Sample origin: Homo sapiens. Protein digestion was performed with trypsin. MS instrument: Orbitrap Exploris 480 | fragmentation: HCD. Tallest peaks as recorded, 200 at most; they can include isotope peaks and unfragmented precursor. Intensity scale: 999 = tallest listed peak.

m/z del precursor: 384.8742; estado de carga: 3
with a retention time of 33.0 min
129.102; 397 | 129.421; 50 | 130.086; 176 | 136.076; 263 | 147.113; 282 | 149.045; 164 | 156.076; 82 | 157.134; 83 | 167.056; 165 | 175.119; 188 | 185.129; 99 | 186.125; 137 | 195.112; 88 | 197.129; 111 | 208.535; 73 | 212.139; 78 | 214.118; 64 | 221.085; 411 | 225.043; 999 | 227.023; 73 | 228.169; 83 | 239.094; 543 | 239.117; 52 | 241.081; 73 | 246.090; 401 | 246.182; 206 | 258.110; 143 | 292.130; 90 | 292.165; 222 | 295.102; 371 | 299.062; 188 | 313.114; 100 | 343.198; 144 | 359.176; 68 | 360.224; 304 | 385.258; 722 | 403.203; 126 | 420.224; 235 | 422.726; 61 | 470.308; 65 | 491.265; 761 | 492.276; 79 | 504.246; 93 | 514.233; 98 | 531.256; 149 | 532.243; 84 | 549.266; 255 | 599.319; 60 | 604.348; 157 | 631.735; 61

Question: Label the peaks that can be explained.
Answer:
129.10 y1-18
130.09 y1-17
136.08 Imm-Y
147.11 y1
228.17 y2-18
246.18 y2
292.17 b2
343.20 y3-17
359.18 int LMN
360.22 y3
420.22 b3
491.27 y4
504.25 y8-17^2
531.26 b4-18
532.24 b4-17
549.27 b4
604.35 y5

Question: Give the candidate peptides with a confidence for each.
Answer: KYQELMNVK [very high, 99%]

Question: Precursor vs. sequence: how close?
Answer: Computed m/z 384.8742, giving -0.1 ppm error.

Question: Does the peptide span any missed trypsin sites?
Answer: Yes, 1: after K1.

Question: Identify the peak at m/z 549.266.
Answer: The peak at m/z 549.266 is the ion b4, which here means the first 4 residues (KYQE), charge 1+.

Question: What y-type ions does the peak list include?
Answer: y1, y2, y3, y4 and y5.